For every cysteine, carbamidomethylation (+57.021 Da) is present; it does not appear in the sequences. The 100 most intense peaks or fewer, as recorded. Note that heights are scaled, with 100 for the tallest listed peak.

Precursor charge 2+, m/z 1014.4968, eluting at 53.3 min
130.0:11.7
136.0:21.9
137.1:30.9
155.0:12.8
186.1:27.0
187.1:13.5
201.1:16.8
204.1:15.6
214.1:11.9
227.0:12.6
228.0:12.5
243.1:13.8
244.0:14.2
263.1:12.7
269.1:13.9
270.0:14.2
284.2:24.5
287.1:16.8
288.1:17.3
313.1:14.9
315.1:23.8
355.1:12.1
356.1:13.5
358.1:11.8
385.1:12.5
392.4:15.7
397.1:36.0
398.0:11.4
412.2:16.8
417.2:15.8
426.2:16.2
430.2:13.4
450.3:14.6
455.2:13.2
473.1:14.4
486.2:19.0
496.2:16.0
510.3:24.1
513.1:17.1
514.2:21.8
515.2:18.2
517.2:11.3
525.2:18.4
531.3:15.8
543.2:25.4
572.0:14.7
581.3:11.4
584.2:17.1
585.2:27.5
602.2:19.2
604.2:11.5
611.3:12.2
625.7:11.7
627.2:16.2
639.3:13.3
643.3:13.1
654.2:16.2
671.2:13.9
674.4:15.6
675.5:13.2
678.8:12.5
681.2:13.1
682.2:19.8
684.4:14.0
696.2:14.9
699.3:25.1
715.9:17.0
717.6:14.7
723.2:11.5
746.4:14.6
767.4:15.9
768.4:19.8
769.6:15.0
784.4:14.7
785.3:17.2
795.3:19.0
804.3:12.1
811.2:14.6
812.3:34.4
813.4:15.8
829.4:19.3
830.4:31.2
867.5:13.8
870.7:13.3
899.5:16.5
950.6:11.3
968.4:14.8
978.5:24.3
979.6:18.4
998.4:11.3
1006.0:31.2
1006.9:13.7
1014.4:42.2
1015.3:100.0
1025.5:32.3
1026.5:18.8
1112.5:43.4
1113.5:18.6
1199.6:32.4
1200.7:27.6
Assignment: ANTGEENISSGTVEEILEK[+8.0142] - 0.99
Mods: a heavy SILAC label on K19
Backbone bonds with an ion: 15 of 18
From protein: Sphingoid long chain base kinase 4 (LCB4, Q12246)
Residues: 200-218
Protein's organism: Saccharomyces cerevisiae
Residues whose order the peaks leave open: A1-N2, G4-E5, N7-I8
Matched peaks: 137.1 is y1-H2O, 155.0 is y1, 186.1 is b2, 284.2 is y2, 287.1 is b3, 397.1 is y3, 398.0 is y3 isotope, 455.2 is b5-H2O, 473.1 is b5, 510.3 is y4, 584.2 is b6-H2O, 585.2 is b6-NH3, 602.2 is b6, 639.3 is y5, 699.3 is b7-NH3, 768.4 is y6, 812.3 is b8-NH3, 813.4 is b8-NH3 isotope, 829.4 is b8, 867.5 is y7, 950.6 is y8-H2O, 968.4 is y8, 1025.5 is y9, 1026.5 is y9 isotope, 1112.5 is y10, 1113.5 is y10 isotope, 1199.6 is y11, 1200.7 is y11 isotope

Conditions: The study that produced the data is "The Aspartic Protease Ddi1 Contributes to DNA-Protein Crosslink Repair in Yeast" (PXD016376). Organism(s): Saccharomyces cerevisiae. Conditions of this sample: material: chromatin fraction. Proteins were proteolysed with trypsin. These are HCD spectra acquired on Orbitrap Fusion. Low-resolution MS/MS; allow 0.5 m/z on fragment masses.